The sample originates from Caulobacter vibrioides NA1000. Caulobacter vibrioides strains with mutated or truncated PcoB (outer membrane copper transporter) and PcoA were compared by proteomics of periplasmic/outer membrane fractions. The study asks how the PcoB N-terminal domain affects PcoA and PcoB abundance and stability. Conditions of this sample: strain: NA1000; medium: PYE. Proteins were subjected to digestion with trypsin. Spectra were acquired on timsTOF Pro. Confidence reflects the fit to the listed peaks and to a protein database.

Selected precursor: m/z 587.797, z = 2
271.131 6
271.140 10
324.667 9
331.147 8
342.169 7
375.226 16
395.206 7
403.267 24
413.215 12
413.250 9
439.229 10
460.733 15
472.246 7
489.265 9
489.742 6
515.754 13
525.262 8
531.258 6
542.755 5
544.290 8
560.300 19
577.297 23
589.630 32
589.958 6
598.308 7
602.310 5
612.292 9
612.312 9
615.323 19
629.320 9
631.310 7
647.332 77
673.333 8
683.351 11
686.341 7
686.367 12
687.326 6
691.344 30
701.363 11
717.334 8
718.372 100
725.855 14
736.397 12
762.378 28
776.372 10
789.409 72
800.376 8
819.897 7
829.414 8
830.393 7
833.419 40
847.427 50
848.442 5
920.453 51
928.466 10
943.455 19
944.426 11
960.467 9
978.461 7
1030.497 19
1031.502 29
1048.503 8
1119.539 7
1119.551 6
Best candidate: AAAQAAMANKVE
Conf.: 0.99
Close rivals: -
Chemical formula: C48H83N15O17S
Monoisotopic mass: 1173.5812 Da
Explained intensity: 23%
Taxon: Caulobacter vibrioides
Specificity: one end was not made by the enzyme
Residues whose order the peaks leave open: A1-Q4, V11-E12
Assignments: y3 at 375.23, y4 at 489.27, y5 at 560.30, y6 at 691.34, y7 at 762.38, y8 at 833.42, b5 at 413.22, b8 at 686.34, b9 at 800.38, b10 at 928.47, y4-NH3 at 472.25, y6-H2O at 673.33, y9-H2O at 943.46, b5-H2O at 395.21, internal AAQ at 271.14, internal ANKV at 413.25